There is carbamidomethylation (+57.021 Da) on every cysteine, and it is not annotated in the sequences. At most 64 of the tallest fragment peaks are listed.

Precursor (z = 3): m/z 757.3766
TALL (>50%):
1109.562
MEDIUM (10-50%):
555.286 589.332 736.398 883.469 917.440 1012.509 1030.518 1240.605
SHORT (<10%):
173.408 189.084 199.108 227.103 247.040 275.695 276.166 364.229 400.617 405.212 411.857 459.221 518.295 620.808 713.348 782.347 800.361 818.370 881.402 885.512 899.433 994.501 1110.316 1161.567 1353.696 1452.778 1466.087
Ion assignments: 189.084 b2, 199.108 PE-CO internal, 227.103 PE internal, 276.166 y2, 405.212 y3, 518.295 y4, 555.286 y9 2+, 589.332 y5, 620.808 y10 2+, 736.398 y6, 800.361 b8-H2O, 818.370 b8, 883.469 y7, 899.433 b9-H2O, 917.440 b9, 994.501 y8-H2O, 1012.509 y8, 1030.518 b10, 1109.562 y9, 1161.567 b11, 1240.605 y10, 1353.696 y11, 1452.778 y12
Rank 1: STDGAWTVVLMPEFFALETR (very high)
PTMs: none | Molecular formula: C104H156N24O31S | Monoisotopic mass: 2269.1089 Da | Backbone bonds with an ion: 12 of 19 | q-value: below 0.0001 | Protein match: TIGR04255 family protein (FEAC_19990, A0A0D8FTL0) | Organism: Ferrimicrobium acidiphilum | Observed mass: 2269.108 Da

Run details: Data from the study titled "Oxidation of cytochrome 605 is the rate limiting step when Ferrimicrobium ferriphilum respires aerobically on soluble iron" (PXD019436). This one is from Ferrimicrobium acidiphilum DSM 19497. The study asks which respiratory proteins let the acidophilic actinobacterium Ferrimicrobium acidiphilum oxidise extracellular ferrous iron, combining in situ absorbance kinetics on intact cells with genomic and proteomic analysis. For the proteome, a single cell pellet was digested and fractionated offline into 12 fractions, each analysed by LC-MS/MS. Recorded for this sample: strain: DSM 19497; material: cells. The digest was prepared with trypsin. Spectra from Orbitrap Fusion, fragmentation method HCD.